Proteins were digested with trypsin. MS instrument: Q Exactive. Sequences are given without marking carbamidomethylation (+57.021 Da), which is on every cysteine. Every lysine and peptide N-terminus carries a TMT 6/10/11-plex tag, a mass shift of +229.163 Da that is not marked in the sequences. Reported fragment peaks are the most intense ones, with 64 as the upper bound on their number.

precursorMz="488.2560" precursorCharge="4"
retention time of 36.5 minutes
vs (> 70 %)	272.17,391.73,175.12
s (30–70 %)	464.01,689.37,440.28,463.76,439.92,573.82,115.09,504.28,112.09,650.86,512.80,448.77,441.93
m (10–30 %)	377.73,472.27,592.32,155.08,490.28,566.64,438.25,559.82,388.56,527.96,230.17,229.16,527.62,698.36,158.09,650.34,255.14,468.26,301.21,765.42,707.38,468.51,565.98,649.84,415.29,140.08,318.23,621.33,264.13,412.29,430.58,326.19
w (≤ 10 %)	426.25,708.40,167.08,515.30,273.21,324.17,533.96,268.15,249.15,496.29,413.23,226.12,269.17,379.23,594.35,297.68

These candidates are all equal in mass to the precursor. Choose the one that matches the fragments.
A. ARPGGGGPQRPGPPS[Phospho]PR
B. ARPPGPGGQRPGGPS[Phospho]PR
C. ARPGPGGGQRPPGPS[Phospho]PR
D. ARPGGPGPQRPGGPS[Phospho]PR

A: ARPGGGGPQRPGPPS[Phospho]PR. Matched b and y fragment ions: 9 for A, 5 for B, 7 for C and 5 for D.

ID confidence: 0.99
Assigned peaks: 112.09 -> R-NH3 immonium, 155.08 -> int PG, 158.09 -> y1-NH3, 175.12 -> y1, 226.12 -> int PQ, 229.16 -> b2++, 230.17 -> whole tag, 255.14 -> y2-NH3, 268.15 -> y5-H3PO4++, 269.17 -> b3-NH3++, 272.17 -> y2, 273.21 -> a1, 297.68 -> b4-NH3++, 301.21 -> b1, 326.19 -> b5-NH3++, 388.56 -> b10+++, 391.73 -> b7++, 438.25 -> y4-H3PO4, 439.92 -> b12+++, 440.28 -> b2-NH3, 463.76 -> p-H3PO4++++, 464.01 -> p-H3PO4++++ 13C, 472.27 -> b13+++, 504.28 -> b9++, 573.82 -> b10-NH3++, 592.32 -> y6-H3PO4, 594.35 -> b4-NH3, 621.33 -> y13-H3PO4++, 649.84 -> y14-H3PO4++, 650.34 -> y14-H3PO4++ 13C, 650.86 -> b12-NH3++, 689.37 -> y7-H3PO4, 698.36 -> y15-H3PO4++, 708.40 -> b6-NH3, 765.42 -> b7-NH3